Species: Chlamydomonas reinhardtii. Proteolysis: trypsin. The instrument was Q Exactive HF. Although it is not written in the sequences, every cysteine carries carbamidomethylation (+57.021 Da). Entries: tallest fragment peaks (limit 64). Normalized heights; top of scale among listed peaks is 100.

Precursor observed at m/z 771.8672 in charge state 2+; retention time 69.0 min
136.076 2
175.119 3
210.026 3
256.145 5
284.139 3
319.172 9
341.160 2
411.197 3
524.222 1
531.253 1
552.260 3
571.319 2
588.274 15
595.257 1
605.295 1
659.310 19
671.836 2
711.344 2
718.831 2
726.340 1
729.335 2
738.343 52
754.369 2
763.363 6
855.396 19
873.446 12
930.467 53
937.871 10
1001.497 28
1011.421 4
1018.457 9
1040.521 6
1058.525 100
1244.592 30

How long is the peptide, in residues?
Peptide length = 17 residues.

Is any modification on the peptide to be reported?
The answer is no.

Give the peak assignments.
[(175.119, "y1 +R"), (319.172, "y3 +GS"), (531.253, "y5 +PD"), (588.274, "y6 +G"), (659.310, "y7 +A"), (873.446, "y9 +TL"), (930.467, "y10 +G"), (1001.497, "y11 +A"), (1058.525, "y12 +G"), (1244.592, "y13 +W"), (1040.521, "y12-H2O"), (524.222, "b6-H2O"), (595.257, "b7-H2O"), (256.145, "internal-PW-CO"), (284.139, "internal-PW"), (341.160, "internal-PWG")]

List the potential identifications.
- GGSPWGAGTLAGPDGSR: 0.99

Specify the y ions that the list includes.
y1, y3, y5, y6, y7, y9, y10, y11, y12 and y13.

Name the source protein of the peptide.
NAD(P)H dehydrogenase (quinone) (CHLRE_10g456000v5, A8I0H0), residues 237 to 253 (not unique: other genes encoding it, 1).